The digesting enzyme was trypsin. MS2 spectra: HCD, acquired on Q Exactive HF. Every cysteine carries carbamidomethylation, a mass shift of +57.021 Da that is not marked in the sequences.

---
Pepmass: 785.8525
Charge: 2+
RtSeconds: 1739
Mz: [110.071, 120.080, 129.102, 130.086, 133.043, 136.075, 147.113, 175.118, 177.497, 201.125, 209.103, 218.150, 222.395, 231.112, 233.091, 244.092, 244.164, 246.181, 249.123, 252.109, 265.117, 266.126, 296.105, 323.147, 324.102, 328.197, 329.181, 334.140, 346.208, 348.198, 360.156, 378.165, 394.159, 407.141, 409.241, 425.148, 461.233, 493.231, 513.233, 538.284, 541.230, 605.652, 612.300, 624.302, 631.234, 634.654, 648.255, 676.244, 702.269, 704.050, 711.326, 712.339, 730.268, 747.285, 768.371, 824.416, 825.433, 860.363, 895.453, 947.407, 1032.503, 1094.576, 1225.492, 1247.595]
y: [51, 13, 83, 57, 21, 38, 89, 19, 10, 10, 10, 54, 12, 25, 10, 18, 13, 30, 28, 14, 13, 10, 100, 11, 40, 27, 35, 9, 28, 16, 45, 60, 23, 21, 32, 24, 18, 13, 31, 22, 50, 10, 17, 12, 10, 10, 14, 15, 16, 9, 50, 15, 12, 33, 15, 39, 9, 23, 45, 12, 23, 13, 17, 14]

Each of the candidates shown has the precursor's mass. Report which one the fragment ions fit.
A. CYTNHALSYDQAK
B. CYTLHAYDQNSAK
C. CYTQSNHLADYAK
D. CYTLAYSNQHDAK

CYTNHALSYDQAK, option A. b and y ions that find a matching peak: 17 for A, 6 for B, 6 for C and 7 for D.

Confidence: secure
Identified fragments: {"immonium H": 110.07, "y1-H2O": 129.10, "y1-NH3": 130.09, "a1": 133.04, "immonium Y": 136.08, "y1": 147.11, "y2-NH3": 201.13, "int. HA": 209.10, "y2": 218.15, "int. DQ": 244.09, "int. NH": 252.11, "int. YT": 265.12, "a2": 296.11, "int. NHA": 323.15, "b2": 324.10, "y3-H2O": 328.20, "y3-NH3": 329.18, "y3": 346.21, "b3-H2O": 407.14, "b3": 425.15, "y4": 461.23, "y5": 624.30, "a5": 648.26, "b5": 676.24, "y6": 711.33, "b6-NH3": 730.27, "b6": 747.29, "y7": 824.42, "b7": 860.36, "y8": 895.45, "b8": 947.41, "y9": 1032.50, "b10": 1225.49, "y11": 1247.60}